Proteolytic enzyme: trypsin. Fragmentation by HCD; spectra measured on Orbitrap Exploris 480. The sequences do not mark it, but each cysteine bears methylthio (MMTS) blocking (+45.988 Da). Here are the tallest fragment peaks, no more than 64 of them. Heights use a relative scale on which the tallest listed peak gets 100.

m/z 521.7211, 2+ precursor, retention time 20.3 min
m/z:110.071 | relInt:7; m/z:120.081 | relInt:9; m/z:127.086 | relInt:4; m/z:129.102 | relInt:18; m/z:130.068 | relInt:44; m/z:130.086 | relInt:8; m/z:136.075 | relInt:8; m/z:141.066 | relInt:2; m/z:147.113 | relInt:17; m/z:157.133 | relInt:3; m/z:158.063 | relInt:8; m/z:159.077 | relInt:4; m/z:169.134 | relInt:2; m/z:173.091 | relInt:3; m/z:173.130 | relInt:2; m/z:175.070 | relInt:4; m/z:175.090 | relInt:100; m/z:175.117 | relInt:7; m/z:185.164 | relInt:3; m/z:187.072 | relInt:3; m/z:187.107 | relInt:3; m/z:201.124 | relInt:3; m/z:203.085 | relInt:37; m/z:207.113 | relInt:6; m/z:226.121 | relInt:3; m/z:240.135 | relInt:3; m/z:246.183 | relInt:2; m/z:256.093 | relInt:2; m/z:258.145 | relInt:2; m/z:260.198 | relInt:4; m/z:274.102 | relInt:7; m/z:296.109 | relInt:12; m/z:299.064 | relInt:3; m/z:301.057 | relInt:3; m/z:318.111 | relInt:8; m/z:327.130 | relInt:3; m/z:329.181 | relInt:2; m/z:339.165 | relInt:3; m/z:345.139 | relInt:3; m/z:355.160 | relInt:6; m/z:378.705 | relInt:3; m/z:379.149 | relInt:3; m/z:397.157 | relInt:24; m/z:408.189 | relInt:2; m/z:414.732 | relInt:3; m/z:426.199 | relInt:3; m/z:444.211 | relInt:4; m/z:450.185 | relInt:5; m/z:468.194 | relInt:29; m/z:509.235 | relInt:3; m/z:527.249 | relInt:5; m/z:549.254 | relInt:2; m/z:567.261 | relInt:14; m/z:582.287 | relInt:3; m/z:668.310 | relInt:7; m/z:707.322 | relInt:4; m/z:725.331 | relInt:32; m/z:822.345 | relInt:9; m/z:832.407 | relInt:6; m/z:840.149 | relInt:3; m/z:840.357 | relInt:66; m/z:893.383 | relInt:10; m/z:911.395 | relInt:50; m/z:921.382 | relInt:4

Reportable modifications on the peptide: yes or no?
None to report.

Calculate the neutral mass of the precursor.
(m/z − 1.00728) × 2 = 1041.428 Da.

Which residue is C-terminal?
K, that is, lysine.

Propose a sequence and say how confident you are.
MADGTVATCK (near certain)

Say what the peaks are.
147.113: y(1); 296.109: y(2); 397.157: y(3); 468.194: y(4); 567.261: y(5); 668.310: y(6); 725.331: y(7); 840.357: y(8); 911.395: y(9); 203.085: b(2); 318.111: b(3); 129.102: y(1)-H2O; 130.086: y(1)-NH3; 379.149: y(3)-H2O; 450.185: y(4)-H2O; 549.254: y(5)-H2O; 707.322: y(7)-H2O; 822.345: y(8)-H2O; 893.383: y(9)-H2O; 175.090: a(2); 141.066: internal-GT-H2O; 159.077: internal-GT; 173.091: internal-AT; 173.130: internal-TV-CO; 187.072: internal-AD; 201.124: internal-TV; 240.135: internal-GTV-H2O; 256.093: internal-DGT-H2O; 258.145: internal-GTV; 274.102: internal-DGT; 329.181: internal-GTVA; 345.139: internal-ADGT

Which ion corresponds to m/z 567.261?
The signal at m/z 567.261 is annotated y(5): the last 5 residues (VATCK), charge 1+.